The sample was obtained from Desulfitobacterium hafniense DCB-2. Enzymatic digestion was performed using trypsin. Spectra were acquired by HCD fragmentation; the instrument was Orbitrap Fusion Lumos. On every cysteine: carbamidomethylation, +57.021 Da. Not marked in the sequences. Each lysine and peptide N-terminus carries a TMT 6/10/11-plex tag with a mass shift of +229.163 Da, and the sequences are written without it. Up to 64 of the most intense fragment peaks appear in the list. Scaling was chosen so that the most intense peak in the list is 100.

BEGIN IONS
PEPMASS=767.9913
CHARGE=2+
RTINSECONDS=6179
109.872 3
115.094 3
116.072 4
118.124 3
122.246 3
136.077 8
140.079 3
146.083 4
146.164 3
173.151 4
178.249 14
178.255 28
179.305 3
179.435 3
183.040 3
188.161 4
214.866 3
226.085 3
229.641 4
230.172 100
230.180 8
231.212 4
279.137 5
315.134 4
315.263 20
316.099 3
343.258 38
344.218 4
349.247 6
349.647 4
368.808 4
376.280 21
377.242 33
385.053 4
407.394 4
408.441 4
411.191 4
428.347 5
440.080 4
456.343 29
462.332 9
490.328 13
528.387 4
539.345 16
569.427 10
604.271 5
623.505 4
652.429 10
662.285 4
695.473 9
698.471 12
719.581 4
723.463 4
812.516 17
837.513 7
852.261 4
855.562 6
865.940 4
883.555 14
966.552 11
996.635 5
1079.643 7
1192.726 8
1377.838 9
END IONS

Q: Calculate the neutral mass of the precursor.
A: Computed: 1533.968 Da. Method: (m/z − 1.00728) × 2.

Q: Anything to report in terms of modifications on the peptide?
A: No reportable modification.

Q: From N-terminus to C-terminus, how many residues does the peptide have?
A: The peptide has 9 residues.

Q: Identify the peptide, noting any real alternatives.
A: ILIENALYK (confidence 99%)

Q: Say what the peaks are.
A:
376.280: y(1)
539.345: y(2)
652.429: y(3)
723.463: y(4)
837.513: y(5)
966.552: y(6)
1079.643: y(7)
1192.726: y(8)
343.258: b(1)
456.343: b(2)
569.427: b(3)
698.471: b(4)
812.516: b(5)
883.555: b(6)
996.635: b(7)
315.263: a(1)
428.347: a(2)
855.562: a(6)
315.134: internal-ENA
136.077: immonium Y
230.172: cleaved tag